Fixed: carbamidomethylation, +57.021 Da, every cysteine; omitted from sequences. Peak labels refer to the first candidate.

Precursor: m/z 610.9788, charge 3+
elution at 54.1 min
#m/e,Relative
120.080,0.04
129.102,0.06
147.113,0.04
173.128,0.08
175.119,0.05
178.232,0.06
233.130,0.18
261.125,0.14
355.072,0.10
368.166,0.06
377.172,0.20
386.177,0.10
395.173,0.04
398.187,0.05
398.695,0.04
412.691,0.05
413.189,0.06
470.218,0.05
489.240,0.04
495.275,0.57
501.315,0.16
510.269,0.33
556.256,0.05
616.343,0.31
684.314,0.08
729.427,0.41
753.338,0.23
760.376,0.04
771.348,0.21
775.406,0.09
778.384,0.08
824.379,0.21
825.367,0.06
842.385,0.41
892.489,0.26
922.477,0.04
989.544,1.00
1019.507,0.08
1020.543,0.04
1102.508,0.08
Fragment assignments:
* 175.119 = y1
* 501.315 = y4
* 616.343 = y5
* 729.427 = y6
* 892.489 = y7
* 989.544 = y8
* 495.275 = y8^2
* 261.125 = b2
* 398.187 = b3
* 556.256 = b5
* 684.314 = b6
* 771.348 = b7
* 386.177 = b7^2
* 842.385 = b8
* 470.218 = b9^2
* 1102.508 = b10
* 753.338 = b7-18
* 377.172 = b7-18^2
* 778.384 = b8-64
* 824.379 = b8-18
* 412.691 = b8-18^2
* 233.130 = a2
Rank 1: M[+15.9949]LHGTQSAPYIDQVVR
Estimated confidence: confident, 99%
Formula: C79H127N23O25S
Calculated monoisotopic mass: 1829.9094 Da
Explained intensity: 79%
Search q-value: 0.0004
Protein's organism: Mus musculus

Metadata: The sample under study is from Mus musculus. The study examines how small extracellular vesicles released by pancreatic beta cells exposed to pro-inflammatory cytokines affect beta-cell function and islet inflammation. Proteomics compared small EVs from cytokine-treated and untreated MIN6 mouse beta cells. Conditions of this sample: strain: MIN6; material: small extracellular vesicles from beta cells. The protein sample was treated with trypsin for digestion. Precursors were fragmented using HCD; instrument: Orbitrap Fusion Lumos.